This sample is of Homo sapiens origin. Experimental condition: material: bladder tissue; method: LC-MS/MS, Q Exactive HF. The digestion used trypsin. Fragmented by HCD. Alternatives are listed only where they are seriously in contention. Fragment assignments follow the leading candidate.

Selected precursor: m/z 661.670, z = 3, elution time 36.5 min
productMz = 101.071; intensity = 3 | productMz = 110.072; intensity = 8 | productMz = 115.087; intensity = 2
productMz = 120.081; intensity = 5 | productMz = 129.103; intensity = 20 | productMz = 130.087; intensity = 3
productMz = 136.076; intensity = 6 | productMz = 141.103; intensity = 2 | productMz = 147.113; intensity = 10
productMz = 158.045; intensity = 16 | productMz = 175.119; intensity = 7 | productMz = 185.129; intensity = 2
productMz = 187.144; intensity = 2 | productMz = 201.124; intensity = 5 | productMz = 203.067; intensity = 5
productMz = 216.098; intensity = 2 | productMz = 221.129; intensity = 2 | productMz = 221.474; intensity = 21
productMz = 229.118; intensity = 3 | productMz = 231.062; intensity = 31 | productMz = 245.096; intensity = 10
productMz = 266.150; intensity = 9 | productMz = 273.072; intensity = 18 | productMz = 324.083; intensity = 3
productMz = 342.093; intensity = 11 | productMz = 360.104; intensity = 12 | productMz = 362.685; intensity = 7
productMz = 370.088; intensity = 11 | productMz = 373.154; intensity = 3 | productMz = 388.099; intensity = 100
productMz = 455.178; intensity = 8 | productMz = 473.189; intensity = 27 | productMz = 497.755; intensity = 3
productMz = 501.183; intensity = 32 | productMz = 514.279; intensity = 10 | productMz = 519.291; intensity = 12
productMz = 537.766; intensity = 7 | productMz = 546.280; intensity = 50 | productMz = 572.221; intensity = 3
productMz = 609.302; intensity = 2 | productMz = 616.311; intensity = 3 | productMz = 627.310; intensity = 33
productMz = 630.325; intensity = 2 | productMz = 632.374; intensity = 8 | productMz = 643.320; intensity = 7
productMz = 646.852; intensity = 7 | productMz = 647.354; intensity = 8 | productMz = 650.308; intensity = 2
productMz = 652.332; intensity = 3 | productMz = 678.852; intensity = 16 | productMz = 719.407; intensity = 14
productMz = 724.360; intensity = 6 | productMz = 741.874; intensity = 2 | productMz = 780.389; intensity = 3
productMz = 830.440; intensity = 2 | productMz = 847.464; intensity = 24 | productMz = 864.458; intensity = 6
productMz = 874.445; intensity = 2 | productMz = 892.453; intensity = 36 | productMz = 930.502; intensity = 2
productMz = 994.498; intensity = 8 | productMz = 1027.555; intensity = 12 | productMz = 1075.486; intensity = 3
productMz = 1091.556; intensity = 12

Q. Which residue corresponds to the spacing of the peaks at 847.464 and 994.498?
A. The difference is 147.034, which corresponds to methionine (M) with oxidation, residue mass 147.035.

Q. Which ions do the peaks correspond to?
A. 175.12: y1 +R, 519.29: y5, 632.37: y6 +I, 719.41: y7 +S, 847.46: y8 +Q, 994.50: y9 +M(ox), 497.76: y9^2, 1091.56: y10 +P, 546.28: y10^2, 630.33: y12^2 +PA, 678.85: y13^2 +P, 627.31: b6, 724.36: b7 +P, 362.69: b7^2, 892.45: b9 +PA, 830.44: y8-17, 930.50: y9-64, 1027.56: y10-64, 514.28: y10-64^2, 537.77: y10-17^2, 646.85: y13-64^2, 609.30: b6-18, 874.45: b9-18, 864.46: a9, 266.15: internal-PAP, 373.15: internal-PM(ox)Q, 101.07: imm(Q), 647.35: y13-64^2 isotope

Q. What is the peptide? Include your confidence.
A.
1) KENSPAPPAPM(ox)QSISSGIR - 99%

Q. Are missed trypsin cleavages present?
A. Yes; the enzyme missed 1, after K1.